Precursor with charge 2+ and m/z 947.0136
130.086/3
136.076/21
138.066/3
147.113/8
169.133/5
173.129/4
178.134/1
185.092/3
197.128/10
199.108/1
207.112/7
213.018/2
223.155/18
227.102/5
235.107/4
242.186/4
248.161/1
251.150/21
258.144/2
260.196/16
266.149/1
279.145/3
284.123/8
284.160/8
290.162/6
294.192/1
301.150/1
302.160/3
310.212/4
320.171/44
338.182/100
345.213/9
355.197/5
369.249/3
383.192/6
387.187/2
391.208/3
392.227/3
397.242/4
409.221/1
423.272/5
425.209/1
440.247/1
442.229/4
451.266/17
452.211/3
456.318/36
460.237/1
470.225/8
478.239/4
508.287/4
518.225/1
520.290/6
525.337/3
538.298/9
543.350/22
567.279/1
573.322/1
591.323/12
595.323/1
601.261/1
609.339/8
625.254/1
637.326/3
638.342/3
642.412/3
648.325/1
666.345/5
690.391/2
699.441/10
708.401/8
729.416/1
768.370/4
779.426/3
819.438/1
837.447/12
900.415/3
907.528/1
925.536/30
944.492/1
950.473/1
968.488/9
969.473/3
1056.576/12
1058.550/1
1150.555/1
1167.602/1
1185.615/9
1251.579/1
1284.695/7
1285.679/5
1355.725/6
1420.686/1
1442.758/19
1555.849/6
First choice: SIHISAVT(+27.99)MPEGVSPVIK, probability 90%
Mods: formylation on T8
Formula: C84H141N21O26S
Calculated mass: 1892.0077 Da
Precursor mass error: +2.6 ppm
Matched intensity: 80%
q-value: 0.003
Protein: Large ribosomal subunit protein bL25 (rplY, A0A1I7MYP5)
Residues: 158-175
Precursor neutral mass: 1892.013 Da
Explained peaks:
130.086 → y1-NH3
147.113 → y1
169.133 → PV-CO internal
173.129 → a2
185.092 → SP internal
197.128 → PV internal
199.108 → PE-CO internal
223.155 → IH-CO internal
227.102 → PE internal
242.186 → y2-H2O
251.150 → IH internal
258.144 → SAV internal
260.196 → y2
266.149 → VSP-H2O internal
284.123 → PEG internal
284.160 → VSP internal
310.212 → PVI internal
320.171 → b3-H2O
338.182 → b3
383.192 → PEGV internal
387.187 → SAVT(+27.99) internal
397.242 → SPVI internal
409.221 → HISA internal
423.272 → a4
451.266 → b4
456.318 → y4
470.225 → PEGVS internal
520.290 → b5-H2O
525.337 → y5-H2O
538.298 → b5
543.350 → y5
567.279 → PEGVSP internal
591.323 → b6-H2O
609.339 → b6
642.412 → y6
690.391 → b7-H2O
699.441 → y7
708.401 → b7
819.438 → b8-H2O
837.447 → b8
907.528 → y9-H2O
925.536 → y9
950.473 → b9-H2O
968.488 → b9
1056.576 → y10
1167.602 → y11-H2O
1185.615 → y11
1284.695 → y12
1355.725 → y13
1442.758 → y14
1555.849 → y15

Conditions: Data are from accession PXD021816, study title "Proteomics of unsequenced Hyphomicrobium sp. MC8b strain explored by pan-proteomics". Sample origin: Hyphomicrobium sp. MC8b. Sample details: strain: MC8b; material: cells; medium: mineral minimal medium; time: exponential phase; genome: PRJEB40967. Proteolysis: trypsin. The mass spectrometer was Q Exactive HF.